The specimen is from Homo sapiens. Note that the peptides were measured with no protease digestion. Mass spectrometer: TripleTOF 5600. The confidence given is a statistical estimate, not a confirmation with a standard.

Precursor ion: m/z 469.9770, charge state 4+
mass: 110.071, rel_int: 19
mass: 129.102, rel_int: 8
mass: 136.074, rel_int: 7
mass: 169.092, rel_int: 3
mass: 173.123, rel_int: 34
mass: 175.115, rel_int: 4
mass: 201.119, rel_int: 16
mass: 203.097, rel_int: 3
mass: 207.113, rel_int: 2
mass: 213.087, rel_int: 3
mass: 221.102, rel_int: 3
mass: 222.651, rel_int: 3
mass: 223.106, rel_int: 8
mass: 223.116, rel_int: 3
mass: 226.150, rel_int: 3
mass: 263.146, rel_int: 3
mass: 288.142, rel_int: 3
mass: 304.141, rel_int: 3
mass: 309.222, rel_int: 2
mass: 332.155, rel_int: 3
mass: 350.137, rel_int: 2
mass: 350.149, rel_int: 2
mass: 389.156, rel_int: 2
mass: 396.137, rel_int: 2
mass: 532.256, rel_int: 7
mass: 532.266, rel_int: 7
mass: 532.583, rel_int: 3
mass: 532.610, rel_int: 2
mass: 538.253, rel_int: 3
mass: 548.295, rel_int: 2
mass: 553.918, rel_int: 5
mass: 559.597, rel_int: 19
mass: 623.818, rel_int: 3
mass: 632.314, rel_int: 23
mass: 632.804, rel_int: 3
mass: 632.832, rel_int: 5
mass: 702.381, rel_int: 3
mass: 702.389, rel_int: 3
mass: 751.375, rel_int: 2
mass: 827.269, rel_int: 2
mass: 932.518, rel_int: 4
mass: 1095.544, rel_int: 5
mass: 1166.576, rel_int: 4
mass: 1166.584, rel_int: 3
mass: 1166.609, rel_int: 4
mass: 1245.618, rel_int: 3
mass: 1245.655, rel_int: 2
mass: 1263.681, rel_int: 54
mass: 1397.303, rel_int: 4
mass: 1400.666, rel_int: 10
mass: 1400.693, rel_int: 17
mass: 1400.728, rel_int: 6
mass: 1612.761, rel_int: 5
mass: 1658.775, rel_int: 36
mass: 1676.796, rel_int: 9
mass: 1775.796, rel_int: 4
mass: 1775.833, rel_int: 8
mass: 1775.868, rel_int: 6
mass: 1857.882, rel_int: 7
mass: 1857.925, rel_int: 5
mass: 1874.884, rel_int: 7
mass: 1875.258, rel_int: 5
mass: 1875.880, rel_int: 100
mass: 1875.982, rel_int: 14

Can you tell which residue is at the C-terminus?
Arginine, R.

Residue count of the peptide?
Number of residues: 15.

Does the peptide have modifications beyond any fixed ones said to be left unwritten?
Affirmative: oxidation on M4.

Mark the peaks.
1263.681 -> y10, 1658.775 -> y13-H2O, 173.123 -> a2, 632.314 -> y10²⁺, 559.597 -> y13³⁺, 110.071 -> imm H, 1400.693 -> y11, 201.119 -> b2, 1676.796 -> y13, 1775.833 -> y14, 136.074 -> imm Y, 1612.761 -> y13-CH4SO, 1095.544 -> y8, 175.115 -> y1, 1245.618 -> y10-H2O, 702.389 -> y5, 623.818 -> y10-NH3²⁺, 1166.584 -> y9, 332.155 -> int. PAY, 222.651 -> y3²⁺, 548.295 -> y8²⁺

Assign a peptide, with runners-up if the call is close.
TVEM(+15.99)HPAYTEEELRR
Estimated probability: 99%

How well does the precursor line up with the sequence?
We calculate m/z 469.9769, so the error is +0.2 ppm.